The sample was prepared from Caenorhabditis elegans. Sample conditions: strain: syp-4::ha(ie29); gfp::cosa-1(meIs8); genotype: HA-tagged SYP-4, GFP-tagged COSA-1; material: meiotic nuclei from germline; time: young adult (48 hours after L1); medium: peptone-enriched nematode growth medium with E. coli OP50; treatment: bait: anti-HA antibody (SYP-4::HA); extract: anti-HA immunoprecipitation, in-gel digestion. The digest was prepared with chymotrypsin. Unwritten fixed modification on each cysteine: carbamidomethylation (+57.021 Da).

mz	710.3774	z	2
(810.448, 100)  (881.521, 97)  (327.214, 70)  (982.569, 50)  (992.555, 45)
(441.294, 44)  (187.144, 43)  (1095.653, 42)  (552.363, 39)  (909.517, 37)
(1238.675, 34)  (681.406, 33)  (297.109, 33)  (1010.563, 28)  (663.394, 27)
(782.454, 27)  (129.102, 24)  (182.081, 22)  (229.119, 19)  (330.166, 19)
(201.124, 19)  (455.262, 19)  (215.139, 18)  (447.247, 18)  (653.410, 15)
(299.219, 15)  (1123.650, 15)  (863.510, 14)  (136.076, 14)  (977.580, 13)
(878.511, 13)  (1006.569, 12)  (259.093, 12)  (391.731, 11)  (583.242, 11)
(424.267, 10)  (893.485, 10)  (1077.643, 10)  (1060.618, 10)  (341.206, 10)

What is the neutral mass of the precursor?
1418.740 Da, where the mass equals 2 times (m/z − 1.00728).

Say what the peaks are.
136.076 → imm. Y
182.081 → y1
187.144 → internal TL-28
201.124 → internal VT
215.139 → internal TL
229.119 → internal EV
259.093 → internal EE
297.109 → y2
299.219 → a3
327.214 → b3
330.166 → internal EVT
341.206 → b6(2+)
424.267 → b4
455.262 → b8(2+)
552.363 → b5
653.410 → a6
663.394 → b6-18
681.406 → b6
782.454 → a7
810.448 → b7
881.521 → a8
909.517 → b8
982.569 → a9
992.555 → b9-18
1010.563 → b9
1095.653 → a10
1123.650 → b10
1238.675 → b11

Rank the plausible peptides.
* RVAPKEEVTLDY (99%)

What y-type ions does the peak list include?
y1 and y2.